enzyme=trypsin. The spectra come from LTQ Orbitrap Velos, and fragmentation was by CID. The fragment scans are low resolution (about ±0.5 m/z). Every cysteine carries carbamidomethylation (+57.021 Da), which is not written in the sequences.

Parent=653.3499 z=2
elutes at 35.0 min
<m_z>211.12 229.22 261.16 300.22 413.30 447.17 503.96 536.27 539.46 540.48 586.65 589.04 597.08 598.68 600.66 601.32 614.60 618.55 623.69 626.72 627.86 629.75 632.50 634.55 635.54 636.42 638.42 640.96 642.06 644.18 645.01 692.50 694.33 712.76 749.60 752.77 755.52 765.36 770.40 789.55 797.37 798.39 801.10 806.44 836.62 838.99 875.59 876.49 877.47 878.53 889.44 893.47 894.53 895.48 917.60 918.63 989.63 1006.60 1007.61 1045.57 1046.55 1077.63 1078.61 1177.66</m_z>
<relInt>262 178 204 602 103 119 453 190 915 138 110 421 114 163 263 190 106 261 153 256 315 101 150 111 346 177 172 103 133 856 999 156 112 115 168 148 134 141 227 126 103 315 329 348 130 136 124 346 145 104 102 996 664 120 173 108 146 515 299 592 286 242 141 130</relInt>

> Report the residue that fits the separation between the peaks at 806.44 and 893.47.
With a residue mass of 87.03, serine (S) matches the gap of 87.03.

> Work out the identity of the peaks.
261.16 → y3
536.27 → y5
692.50 → y6
806.44 → y7
893.47 → y8
1006.60 → y9
503.96 → y9 2+
1077.63 → y10
539.46 → y10 2+
589.04 → y11 2+
229.22 → b2
300.22 → b3
413.30 → b4
770.40 → b7
917.60 → b8
1045.57 → b9
876.49 → y8-NH3
211.12 → b2-H2O
644.18 → prec-H2O 2+
877.47 → y8-NH3 isotope
894.53 → y8 isotope
918.63 → b8 isotope
1007.61 → y9 isotope
1046.55 → b9 isotope
1078.61 → y10 isotope

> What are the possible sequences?
[Acetyl]-SVALSNRFQGGK, probability 99%

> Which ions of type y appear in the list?
y3, y5, y6, y7, y8, y9, y10 and y11.

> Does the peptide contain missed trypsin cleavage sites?
1, C-terminal to R7.